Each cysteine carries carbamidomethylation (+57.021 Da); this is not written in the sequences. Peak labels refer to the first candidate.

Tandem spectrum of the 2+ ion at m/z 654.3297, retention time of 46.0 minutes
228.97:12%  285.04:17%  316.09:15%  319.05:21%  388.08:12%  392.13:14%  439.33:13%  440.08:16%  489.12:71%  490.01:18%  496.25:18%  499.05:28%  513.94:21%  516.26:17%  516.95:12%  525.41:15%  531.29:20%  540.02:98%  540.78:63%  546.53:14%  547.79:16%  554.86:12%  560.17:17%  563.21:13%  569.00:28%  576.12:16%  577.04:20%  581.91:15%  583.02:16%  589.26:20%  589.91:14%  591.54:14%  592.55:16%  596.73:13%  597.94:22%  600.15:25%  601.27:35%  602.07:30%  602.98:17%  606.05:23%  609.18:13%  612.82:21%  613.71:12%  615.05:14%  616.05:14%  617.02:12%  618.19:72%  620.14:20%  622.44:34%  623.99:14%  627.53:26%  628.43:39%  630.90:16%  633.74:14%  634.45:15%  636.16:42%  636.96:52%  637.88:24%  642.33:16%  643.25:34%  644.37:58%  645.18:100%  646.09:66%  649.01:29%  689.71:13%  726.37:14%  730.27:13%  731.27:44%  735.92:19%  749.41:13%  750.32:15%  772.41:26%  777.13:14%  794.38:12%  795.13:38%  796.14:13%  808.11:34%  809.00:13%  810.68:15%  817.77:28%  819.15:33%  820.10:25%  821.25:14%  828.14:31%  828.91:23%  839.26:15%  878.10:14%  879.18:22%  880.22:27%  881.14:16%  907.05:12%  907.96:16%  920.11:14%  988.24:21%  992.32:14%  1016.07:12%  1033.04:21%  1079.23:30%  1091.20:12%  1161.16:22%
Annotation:
* 388.08 = y3
* 489.12 = y4
* 618.19 = y5
* 731.27 = y6
* 992.32 = y8
* 540.02 = y9^2+
* 228.97 = b2
* 316.09 = b3
* 577.04 = b5
* 819.15 = b7
* 600.15 = y5-H2O
* 645.18 = parent-H2O^2+
* 490.01 = y4 isotope
Putative IDs:
1. DLSNM(ox)IETLQK, 0.99
Precursor mass error: +0.7 ppm
Explained intensity: 23%
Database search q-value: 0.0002

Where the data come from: The protease used was trypsin. Fragmentation = CID. Fragment masses are of low resolution, good to about 0.5 m/z.